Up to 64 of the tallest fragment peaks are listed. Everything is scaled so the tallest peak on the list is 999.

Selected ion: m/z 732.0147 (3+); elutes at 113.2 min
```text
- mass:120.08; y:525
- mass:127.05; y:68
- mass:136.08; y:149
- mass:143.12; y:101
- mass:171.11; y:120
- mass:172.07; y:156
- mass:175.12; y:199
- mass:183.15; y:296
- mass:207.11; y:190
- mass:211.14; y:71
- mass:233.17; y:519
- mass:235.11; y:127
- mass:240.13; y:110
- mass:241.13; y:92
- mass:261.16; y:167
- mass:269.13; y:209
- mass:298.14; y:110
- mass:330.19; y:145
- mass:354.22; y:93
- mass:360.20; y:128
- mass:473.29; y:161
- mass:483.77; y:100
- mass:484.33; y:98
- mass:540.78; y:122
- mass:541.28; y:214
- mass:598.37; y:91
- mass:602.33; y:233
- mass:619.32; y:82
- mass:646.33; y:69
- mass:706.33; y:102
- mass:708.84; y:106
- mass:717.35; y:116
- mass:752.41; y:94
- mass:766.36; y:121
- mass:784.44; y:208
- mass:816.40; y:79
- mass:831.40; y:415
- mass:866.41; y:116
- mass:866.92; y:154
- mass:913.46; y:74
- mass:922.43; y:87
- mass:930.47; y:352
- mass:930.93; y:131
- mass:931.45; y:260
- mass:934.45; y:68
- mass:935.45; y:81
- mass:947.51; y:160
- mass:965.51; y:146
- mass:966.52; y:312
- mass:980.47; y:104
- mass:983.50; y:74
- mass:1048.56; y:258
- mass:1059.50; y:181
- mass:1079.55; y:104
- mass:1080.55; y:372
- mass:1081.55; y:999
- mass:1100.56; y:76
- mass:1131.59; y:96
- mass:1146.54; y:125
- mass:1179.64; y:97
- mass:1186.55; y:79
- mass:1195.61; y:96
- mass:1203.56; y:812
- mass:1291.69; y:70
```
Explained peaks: 136.08: imm Y, 175.12: y1, 207.11: a2, 235.11: b2, 646.33: y5, 708.84: y13(2+), 766.36: y14(2+), 866.41: y16(2+), 866.92: y16(2+) isotope, 930.93: y17(2+), 980.47: y18(2+)
Best hit: AYVETVDELVGGEADDAERR, 0.90
Modifications: none; Elemental formula: C91H144N26O37; Precursor mass error: +1.7 ppm; Matched intensity: 13%; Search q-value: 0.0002; Source protein: DNA topoisomerase 1 (topA, P9WG49); Position in protein: 470-489; Taxon: Mycobacterium tuberculosis; Neutral mass: 2193.022 Da; Order taken from the database: A1-Y2, T5-V6, E8-D15, D16-R19
Looks chimeric with: AVVM[+15.9949]TYWNPVLR, charge 2, m/z 732.89; its peaks: 171.11: b2, 484.33: y4, 598.37: y5, 947.51: y7, 1048.56: y8

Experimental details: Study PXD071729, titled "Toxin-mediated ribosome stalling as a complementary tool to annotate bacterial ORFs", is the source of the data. The biological source of the sample is Mycobacterium tuberculosis H37Rv. Digestion of the proteins employed trypsin. Analysis was carried out on Orbitrap Eclipse.